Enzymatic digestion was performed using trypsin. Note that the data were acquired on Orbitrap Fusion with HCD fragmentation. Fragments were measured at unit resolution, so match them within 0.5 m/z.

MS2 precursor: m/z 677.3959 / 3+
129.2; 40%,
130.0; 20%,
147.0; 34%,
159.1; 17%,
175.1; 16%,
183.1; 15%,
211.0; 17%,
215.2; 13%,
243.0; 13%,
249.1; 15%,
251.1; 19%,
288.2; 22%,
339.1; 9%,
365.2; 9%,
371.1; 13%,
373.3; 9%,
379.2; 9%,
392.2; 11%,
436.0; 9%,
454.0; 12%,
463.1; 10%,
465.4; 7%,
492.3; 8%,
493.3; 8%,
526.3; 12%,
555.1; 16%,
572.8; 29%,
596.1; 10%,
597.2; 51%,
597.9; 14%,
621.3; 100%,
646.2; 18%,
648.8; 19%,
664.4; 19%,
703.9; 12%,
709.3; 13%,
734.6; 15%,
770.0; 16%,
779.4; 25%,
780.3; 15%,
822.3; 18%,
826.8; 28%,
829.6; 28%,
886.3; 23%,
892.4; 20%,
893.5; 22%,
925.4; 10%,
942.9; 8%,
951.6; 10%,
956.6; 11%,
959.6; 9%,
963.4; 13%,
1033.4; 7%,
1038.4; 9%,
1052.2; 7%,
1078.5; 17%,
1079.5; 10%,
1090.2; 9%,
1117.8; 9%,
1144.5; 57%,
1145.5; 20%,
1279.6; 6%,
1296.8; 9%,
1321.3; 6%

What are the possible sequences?
KIHIELPNEQARLDILK
How sure: 99%
Other candidates: none close

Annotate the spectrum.
621.3 b(5); 597.2 y(15)^3; 129.2 y(1)-H2O; 147.0 y(1); 829.6 b(14)^2; 826.8 y(14)^2; 886.3 b(15)^2 or y(15)-H2O^2; 648.8 y(11)^2; 770.0 y(13)^2; 734.6 b(6); 956.6 y(8); 951.6 y(16)^2; 379.2 b(3); 1296.8 y(11); 373.3 y(3); 942.9 b(16)^2 or y(16)-H2O^2; 492.3 b(4); 1279.6 y(11)-NH3

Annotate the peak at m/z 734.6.
The ion at m/z 734.6 is b(6), corresponding to the first 6 residues (KIHIEL), charge 1+.

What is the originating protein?
26S proteasome regulatory subunit 10B (psmc6.L, A0A1L8F9T2), residues 312 to 328; it is shared, with other genes numbering 3.

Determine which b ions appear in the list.
b3, b4, b5, b6 and b14.

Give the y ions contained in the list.
y1, y3, y8, y11, y13, y14, y15 and y16.